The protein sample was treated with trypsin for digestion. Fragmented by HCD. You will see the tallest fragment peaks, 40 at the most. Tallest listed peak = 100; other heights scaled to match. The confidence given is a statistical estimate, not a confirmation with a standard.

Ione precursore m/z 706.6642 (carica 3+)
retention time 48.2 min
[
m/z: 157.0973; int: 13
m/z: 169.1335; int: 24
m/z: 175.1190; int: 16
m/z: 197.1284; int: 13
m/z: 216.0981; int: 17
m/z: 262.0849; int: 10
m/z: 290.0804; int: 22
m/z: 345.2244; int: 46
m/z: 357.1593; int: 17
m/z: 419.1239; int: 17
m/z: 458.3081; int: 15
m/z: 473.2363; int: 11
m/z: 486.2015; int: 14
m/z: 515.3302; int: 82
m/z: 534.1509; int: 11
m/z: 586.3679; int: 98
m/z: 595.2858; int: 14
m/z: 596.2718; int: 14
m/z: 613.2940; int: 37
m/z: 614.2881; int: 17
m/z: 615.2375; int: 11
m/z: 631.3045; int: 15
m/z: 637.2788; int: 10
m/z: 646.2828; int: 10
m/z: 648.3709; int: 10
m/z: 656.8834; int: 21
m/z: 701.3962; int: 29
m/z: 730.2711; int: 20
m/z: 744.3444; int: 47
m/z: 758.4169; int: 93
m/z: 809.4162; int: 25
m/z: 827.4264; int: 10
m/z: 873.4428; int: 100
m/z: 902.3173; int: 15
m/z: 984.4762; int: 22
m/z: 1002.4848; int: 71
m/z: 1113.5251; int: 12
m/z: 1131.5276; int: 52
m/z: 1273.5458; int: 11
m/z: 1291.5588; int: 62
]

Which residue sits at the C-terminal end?
R, arginine.

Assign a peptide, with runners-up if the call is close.
GVSQTGTPVC(cam)EEDGDAGLGIR
Match confidence: 0.99

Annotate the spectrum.
873.4428 (y9), 586.3679 (y6), 758.4169 (y8), 515.3302 (y5), 1002.4848 (y10), 1291.5588 (y12), 1131.5276 (y11), 744.3444 (y14(2+)), 345.2244 (y3), 613.2940 (b7-18), 701.3962 (y7), 809.4162 (b9-18), 169.1335 (internal PV-28), 290.0804 (internal C(cam)E), 984.4762 (y10-18), 730.2711 (internal PVC(cam)EED), 419.1239 (internal C(cam)EE), 357.1593 (internal PVC(cam)), 216.0981 (internal SQ), 175.1190 (y1), 458.3081 (y4), 631.3045 (b7), 486.2015 (internal PVC(cam)E), 197.1284 (internal PV), 157.0973 (b2), 1113.5251 (y11-18), 1273.5458 (y12-18), 534.1509 (internal C(cam)EED), 473.2363 (b5), 827.4264 (b9), 646.2828 (y12(2+)), 262.0849 (internal C(cam)E-28), 637.2788 (y12-18(2+))

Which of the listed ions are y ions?
y1, y3, y4, y5, y6, y7, y8, y9, y10, y11, y12 and y14.

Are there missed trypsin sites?
None present.

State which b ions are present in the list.
b2, b5, b7 and b9.